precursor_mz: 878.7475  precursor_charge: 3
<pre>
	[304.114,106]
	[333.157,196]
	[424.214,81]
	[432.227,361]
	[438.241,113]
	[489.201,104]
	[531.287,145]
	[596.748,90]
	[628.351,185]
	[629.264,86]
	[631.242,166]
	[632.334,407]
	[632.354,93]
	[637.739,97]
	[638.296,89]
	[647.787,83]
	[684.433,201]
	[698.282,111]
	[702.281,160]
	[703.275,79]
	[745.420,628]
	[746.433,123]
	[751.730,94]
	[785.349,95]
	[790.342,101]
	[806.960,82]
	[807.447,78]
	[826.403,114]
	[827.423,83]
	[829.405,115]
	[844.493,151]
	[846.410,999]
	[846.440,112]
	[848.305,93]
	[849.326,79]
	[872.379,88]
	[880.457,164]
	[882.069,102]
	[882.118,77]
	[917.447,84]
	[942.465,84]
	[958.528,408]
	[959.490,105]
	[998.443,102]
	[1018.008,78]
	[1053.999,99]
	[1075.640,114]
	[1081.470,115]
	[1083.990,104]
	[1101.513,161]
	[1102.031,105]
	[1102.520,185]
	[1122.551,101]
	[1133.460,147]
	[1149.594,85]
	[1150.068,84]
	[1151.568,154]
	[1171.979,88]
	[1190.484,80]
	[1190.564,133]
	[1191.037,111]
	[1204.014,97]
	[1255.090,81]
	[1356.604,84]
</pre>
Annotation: 846.410 (y8+) | 959.490 (y9+) | 1102.031 (y21++) | 1151.568 (y22++) | 333.157 (b3+) | 432.227 (b4+) | 628.351 (b6+) | 829.405 (y8-NH3+) | 942.465 (y9-NH3+) | 826.403 (b9-NH3+)
Best hit: GQFVPVGGTWVEMDGN(deam)LPSGEAMVR - 30% / GQFVPVGGTWVEMDGNLPSGEAMVR isolated at M+1 - 10% / anything else - 60%
Either deamidation, or the instrument picked a heavier isotope.

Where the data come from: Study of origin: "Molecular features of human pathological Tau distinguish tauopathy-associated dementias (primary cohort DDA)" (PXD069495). The sample derives from Homo sapiens. The sample: material: cerebral cortex; clinical group: chronic traumatic encephalopathy; extract: sarkosyl-insoluble fraction. Proteins were cut into peptides with trypsin. MS/MS acquired on timsTOF Pro.